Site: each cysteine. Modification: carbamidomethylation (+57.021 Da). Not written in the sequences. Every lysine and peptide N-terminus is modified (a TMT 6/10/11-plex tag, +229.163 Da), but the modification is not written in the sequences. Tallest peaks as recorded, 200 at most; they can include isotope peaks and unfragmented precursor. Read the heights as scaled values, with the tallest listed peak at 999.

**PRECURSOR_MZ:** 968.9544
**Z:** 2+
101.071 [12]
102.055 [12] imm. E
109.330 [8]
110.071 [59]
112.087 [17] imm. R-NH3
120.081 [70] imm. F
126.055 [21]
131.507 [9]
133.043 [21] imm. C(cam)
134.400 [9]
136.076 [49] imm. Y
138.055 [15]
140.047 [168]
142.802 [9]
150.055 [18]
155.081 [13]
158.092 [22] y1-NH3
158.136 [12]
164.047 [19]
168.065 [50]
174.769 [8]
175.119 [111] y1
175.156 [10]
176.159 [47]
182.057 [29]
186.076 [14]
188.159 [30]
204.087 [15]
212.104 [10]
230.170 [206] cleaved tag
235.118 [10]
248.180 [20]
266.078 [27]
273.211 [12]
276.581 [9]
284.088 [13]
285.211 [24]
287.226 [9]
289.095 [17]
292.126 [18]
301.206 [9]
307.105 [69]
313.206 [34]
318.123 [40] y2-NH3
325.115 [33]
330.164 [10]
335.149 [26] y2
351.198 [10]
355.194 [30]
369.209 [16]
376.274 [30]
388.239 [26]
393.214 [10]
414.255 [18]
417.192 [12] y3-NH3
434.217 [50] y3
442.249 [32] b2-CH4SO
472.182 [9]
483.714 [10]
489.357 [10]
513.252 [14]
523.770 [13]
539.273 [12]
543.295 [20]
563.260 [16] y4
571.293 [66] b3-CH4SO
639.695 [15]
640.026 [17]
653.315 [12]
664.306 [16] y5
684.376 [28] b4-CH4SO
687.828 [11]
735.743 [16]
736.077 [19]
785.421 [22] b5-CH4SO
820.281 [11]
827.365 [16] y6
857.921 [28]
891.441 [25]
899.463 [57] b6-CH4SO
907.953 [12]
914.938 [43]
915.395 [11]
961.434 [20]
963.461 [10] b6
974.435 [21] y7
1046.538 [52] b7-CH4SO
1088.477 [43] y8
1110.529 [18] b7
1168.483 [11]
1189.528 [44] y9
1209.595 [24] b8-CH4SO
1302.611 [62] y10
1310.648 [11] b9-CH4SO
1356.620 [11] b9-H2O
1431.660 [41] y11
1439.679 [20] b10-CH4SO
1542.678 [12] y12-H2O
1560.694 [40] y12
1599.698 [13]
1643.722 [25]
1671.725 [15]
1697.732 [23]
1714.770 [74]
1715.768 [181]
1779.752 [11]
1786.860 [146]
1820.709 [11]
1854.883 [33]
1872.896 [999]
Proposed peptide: M[Oxidation]EELTNFYTEVCR
Reliability: 99%
Molecular formula: C80[13C]4H130N19[15N]O28S2; Calculated mass: 1935.8909 Da; Precursor mass error: +1.7 ppm; Share of listed intensity explained: 31%; Bond coverage: 12 of 12; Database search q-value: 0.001

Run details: The sample under study is from Nematostella vectensis. Sample details: material: decellularized mesoglea (extracellular matrix). Proteins were digested with trypsin. Instrument | Q Exactive.